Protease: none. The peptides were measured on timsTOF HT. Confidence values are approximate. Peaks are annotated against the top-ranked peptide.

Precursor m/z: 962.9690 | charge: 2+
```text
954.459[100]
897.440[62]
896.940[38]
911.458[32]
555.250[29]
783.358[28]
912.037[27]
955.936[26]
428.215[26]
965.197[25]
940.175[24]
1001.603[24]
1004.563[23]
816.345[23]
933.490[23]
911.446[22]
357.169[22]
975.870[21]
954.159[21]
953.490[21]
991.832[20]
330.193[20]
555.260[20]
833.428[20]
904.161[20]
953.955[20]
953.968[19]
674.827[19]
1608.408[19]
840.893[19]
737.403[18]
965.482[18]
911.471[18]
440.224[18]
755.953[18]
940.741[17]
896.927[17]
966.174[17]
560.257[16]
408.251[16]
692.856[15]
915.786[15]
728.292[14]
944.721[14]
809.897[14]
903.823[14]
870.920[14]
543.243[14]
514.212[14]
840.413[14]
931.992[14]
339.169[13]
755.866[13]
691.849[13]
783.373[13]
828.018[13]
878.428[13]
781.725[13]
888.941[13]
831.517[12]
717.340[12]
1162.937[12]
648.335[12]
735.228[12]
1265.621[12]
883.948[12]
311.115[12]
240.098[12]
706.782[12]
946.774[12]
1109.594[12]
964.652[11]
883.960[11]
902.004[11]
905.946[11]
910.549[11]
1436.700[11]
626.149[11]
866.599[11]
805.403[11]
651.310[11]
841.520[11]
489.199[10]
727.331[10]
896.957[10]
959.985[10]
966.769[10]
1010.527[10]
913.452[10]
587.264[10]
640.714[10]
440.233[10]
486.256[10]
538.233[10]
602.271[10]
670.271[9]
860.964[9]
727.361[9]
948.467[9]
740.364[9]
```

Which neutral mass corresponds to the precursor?
1923.923 Da [(m/z − 1.00728) × 2].

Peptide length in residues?
19 residues long.

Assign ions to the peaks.
440.224 [y4]; 555.250 [y5]; 670.271 [y6]; 783.358 [y7]; 911.458 [y8]; 1010.527 [y9]; 1109.594 [y10]; 648.335 [y12^2]; 691.849 [y13^2]; 428.215 [b5]; 543.243 [b6]; 816.345 [b9]; 840.413 [b17^2]; 896.940 [b18^2]; 538.233 [y5-NH3]; 740.364 [y14-H2O^2]; 897.440 [y18-H2O^2]; 240.098 [b3-H2O]; 339.169 [b4-H2O]; 953.955 [precursor-H2O^2]; 954.459 [precursor-NH3^2]

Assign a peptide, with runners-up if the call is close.
- [Acetyl]-AGSVADSDAVVKLDDGHLN - 99%

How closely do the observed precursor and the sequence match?
By calculation the m/z is 962.9660, which means an error of +3.1 ppm.

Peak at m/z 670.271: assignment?
The peak at m/z 670.271 is y6: the last 6 residues (DDGHLN), charge 1+.

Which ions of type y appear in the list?
y4, y5, y6, y7, y8, y9, y10, y12 and y13.

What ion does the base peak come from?
The ion at m/z 954.459 is precursor-NH3^2, corresponding to the whole peptide after loss of ammonia.